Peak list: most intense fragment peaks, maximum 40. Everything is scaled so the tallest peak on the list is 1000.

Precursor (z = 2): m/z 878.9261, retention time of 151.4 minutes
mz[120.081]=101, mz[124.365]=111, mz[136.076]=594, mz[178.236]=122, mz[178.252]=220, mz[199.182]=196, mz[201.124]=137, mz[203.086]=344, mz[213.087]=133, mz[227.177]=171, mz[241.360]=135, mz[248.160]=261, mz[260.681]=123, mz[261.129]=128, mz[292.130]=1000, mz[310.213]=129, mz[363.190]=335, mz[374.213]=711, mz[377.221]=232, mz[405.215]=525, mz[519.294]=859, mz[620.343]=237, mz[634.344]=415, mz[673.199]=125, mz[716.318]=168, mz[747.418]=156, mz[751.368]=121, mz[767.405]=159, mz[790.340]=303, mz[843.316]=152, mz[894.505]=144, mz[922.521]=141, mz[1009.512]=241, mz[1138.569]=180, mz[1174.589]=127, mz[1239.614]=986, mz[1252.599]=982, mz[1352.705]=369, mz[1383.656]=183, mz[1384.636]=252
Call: LLM(ox)MPDSWFTPFQK (high)
Modified residues: oxidation on M3 | Theoretical neutral mass: 1755.8364 Da | Mass error: +0.7 ppm | Share of listed intensity explained: 35% | Bonds covered: 6 of 13 | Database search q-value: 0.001 | Protein match: ATP synthase F(0) complex subunit B2, mitochondrial (asb-2, Q19126) | Location: 109-122 | Organism: Caenorhabditis elegans | Residues the ladder does not order: P5-W8, P11-K14
Assignments:
519.294 y4
620.343 y5 +T
767.405 y6 +F
1252.599 y10
1383.656 y11 +M
227.177 b2 +LL
374.213 b3 +M(ox)
405.215 y3-NH3
310.213 b3-CH4SO
199.182 a2
120.081 immonium F
Further peaks fit a co-eluting peptide: GAYLITEDFLSAIDTK (2+, m/z 878.95): y2 248.160, b3 292.130, y3 363.190, y6 634.344, y10 1138.569, y11 1239.614, y12 1352.705

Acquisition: Sample origin: Caenorhabditis elegans. Conditions of this sample: material: whole body; genotype: wild type; treatment: Escherichia coli OP50 (control); time: 12 h post L4 (young adult); medium: peptone-free medium plates. Digestion: trypsin. Fragment spectra were generated by HCD and measured on Orbitrap Fusion Lumos.